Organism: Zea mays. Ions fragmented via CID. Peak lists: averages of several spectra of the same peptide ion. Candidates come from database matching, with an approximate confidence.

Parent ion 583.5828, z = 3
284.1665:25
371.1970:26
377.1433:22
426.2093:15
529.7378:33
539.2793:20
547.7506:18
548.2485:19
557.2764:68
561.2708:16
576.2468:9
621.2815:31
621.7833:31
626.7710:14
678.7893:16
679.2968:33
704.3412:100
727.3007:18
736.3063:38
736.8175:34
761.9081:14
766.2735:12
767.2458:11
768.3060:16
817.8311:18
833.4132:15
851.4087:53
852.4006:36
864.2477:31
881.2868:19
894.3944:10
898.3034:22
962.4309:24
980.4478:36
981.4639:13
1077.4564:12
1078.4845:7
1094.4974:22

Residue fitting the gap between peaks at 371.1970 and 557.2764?
A difference of 186.0794 is observed; it matches tryptophan (W), residue mass 186.0793.

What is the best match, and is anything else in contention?
#1 NYDDFNEFFWSHK 0.99

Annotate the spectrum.
704.3412  y5+
557.2764  y4+
851.4087  y6+
736.3063  y11++
852.4006  y6+ M+1
980.4478  y7+
736.8175  y11++ M+1
621.2815  y9++
621.7833  y9++ M+1
371.1970  y3+
284.1665  y2+
962.4309  y7-H2O+
898.3034  b7+
1094.4974  y8+
377.1433  internal-DFN
548.2485  y8++ M+1
881.2868  b7-NH3+
817.8311  y12++
547.7506  y8++
727.3007  y11-H2O++
678.7893  y10++
833.4132  y6-H2O+
426.2093  y6++
981.4639  y7+ M+1
1077.4564  y8-NH3+

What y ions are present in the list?
y2, y3, y4, y5, y6, y7, y8, y9, y10, y11 and y12.

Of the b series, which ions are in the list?
b7.

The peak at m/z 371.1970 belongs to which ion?
The peak at m/z 371.1970 is y3+: the last 3 residues (SHK), charge 1+.

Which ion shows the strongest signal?
What appears at m/z 704.3412 is y5+, namely the last 5 residues (FWSHK), charge 1+.